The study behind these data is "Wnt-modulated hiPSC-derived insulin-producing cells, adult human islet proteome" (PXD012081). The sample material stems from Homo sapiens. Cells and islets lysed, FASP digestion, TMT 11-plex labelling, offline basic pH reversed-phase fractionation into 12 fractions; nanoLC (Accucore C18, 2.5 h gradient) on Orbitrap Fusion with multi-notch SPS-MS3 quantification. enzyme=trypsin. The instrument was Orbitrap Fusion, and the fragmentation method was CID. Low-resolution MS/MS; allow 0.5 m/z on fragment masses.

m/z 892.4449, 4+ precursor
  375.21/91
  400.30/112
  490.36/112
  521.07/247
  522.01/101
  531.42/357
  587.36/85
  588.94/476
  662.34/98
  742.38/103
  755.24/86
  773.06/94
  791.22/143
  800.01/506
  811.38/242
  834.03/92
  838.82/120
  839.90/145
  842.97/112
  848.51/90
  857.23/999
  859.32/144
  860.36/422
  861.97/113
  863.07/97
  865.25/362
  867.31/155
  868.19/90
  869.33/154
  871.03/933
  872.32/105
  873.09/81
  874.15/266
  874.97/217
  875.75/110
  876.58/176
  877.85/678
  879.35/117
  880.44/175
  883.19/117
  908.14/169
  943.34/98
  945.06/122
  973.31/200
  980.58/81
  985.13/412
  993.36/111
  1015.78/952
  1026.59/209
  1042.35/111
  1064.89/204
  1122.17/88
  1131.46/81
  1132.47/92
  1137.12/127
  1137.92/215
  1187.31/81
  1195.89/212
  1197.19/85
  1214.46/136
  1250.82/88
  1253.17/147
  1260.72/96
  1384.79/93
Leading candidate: (+229.16)-K(+229.16)LVFDDFC(+57.02)DSSNVSNK(+229.16)DSSEDDISR
Certainty: 0.99
Modifications: a TMT 6/10/11-plex tag on the N-terminus, a TMT 6/10/11-plex tag on K1, carbamidomethylation on C8 and a TMT 6/10/11-plex tag on K16
Molecular formula: C142[13C]12H243N36[15N]3O55S
Bonds covered: 10 of 24
Protein's organism: Homo sapiens
Order taken from the database: L2-V3, F4-D5, S10-V13, S14-D21, I23-R25
Matched peaks: 375.21 -> y3, 400.30 -> b3++, 490.36 -> y4, 531.42 -> b5++, 587.36 -> b1, 588.94 -> b6++, 662.34 -> b7++, 742.38 -> b8++, 800.01 -> b9++, 985.13 -> y16++, 993.36 -> b13++, 1042.35 -> y17++, 1195.89 -> y19++, 1384.79 -> y22++